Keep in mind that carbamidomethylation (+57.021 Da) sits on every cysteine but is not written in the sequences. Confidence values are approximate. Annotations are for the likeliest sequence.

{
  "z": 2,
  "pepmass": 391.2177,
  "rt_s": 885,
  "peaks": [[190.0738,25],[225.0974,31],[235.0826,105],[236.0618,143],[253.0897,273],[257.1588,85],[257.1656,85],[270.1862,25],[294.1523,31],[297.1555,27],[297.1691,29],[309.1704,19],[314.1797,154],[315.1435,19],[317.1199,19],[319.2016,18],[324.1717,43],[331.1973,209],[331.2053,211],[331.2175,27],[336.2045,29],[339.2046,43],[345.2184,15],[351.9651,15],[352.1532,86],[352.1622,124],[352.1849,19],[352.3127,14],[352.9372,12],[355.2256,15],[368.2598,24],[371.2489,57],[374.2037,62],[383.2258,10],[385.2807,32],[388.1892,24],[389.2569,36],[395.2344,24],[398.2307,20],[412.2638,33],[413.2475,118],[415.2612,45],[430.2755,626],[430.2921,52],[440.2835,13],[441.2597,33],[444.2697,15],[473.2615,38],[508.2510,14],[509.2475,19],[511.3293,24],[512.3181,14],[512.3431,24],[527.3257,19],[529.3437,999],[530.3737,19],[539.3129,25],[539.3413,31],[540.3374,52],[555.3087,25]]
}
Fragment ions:
331.21	y3 +GVR
430.28	y4 +V
529.34	y5 +V
253.09	b2 +DH
352.16	b3 +V
508.25	b5 +VG
257.16	y2-NH3
314.18	y3-NH3
412.26	y4-H2O
413.25	y4-NH3
512.32	y5-NH3
235.08	b2-H2O
225.10	a2
324.17	a3
336.20	int HVV
Call: DHVVGVR (0.90)
Matched intensity: 64%
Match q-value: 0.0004
Taxon: Caulobacter vibrioides
Measured neutral mass: 780.421 Da
Termini: one end was not made by the enzyme

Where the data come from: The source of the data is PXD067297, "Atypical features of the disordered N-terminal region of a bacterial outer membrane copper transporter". The sample was sourced from Caulobacter vibrioides NA1000. Sample conditions: strain: NA1000; medium: PYE. The digest was prepared with trypsin. Spectra from timsTOF Pro.